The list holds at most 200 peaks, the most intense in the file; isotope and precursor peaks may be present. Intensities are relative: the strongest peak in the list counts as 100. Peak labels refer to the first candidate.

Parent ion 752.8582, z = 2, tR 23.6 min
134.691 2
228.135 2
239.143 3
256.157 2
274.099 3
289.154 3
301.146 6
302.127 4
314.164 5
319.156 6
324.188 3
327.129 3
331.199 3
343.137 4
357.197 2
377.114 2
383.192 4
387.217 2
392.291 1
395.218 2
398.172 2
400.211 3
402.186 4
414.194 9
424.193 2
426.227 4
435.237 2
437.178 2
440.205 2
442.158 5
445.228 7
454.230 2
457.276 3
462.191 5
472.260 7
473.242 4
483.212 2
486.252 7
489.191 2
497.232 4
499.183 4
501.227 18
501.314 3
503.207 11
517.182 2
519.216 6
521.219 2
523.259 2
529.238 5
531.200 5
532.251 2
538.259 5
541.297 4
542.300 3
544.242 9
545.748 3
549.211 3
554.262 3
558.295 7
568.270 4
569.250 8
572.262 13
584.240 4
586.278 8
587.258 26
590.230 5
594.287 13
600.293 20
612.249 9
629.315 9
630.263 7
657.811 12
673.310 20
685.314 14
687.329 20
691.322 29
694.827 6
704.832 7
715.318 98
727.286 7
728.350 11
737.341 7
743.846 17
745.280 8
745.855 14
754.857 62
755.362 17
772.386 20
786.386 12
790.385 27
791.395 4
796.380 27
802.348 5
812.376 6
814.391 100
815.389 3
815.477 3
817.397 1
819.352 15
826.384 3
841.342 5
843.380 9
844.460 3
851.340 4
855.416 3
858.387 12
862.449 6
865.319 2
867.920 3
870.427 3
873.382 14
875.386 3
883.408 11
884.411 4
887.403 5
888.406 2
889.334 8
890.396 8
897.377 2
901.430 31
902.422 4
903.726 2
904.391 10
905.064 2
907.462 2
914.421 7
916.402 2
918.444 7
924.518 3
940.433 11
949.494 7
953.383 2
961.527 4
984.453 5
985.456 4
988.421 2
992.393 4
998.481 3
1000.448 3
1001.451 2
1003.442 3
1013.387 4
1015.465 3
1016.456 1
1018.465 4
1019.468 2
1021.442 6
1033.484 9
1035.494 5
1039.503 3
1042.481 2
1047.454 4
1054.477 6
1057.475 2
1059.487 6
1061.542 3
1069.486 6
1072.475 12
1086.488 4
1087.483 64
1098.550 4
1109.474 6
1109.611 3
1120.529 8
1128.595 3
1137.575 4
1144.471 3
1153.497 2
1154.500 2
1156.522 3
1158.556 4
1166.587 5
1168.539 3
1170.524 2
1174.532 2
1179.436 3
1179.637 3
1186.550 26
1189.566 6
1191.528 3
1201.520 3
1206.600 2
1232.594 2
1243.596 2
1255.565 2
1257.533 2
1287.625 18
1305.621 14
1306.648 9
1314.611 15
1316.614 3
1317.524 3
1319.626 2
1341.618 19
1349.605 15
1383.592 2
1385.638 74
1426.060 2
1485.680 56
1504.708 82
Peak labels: {"319.156": "y3", "691.322": "y7", "790.385": "y8", "918.444": "y10", "1033.484": "y11", "1191.528": "y13", "314.164": "b3", "587.258": "b6", "715.318": "b8", "814.391": "b9", "901.430": "b10", "1087.483": "b12", "1186.550": "b13", "1314.611": "b14", "1385.638": "b15", "301.146": "y3-H2O", "302.127": "y3-NH3", "400.211": "y4-H2O", "586.278": "y6-H2O", "673.310": "y7-H2O", "772.386": "y8-H2O", "1015.465": "y11-H2O", "1016.456": "y11-NH3", "1086.488": "y12-H2O", "1174.532": "y13-NH3", "383.192": "b4-H2O", "454.230": "b5-H2O", "569.250": "b6-H2O", "796.380": "b9-H2O", "883.408": "b10-H2O", "940.433": "b11-H2O", "1069.486": "b12-H2O", "1168.539": "b13-H2O", "687.329": "a8", "1059.487": "a12", "1158.556": "a13", "743.846": "precursor-H2O++", "1504.708": "precursor", "274.099": "int. SAD", "414.194": "int. GEVQ", "791.395": "y8 M+1", "815.389": "b9 M+1", "884.411": "b10-H2O M+1"}
Match: ALESADGAVSGEVQAT
Probability: 99%
PTMs: none | Molecular formula: C61H101N17O27 | Calculated mass: 1503.7053 Da | Precursor mass error: -2.3 ppm | Backbone bonds with an ion: 10 of 15 | Organism: Periconia digitata | Peptide ends: one end was not made by the enzyme

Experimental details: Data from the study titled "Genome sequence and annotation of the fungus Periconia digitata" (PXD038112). Organism of origin: Periconia digitata. The sample: strain: Y3 (CNCM I-4278); material: mycelium. Peptides were produced with trypsin as the protease. The measurements were made on timsTOF Pro.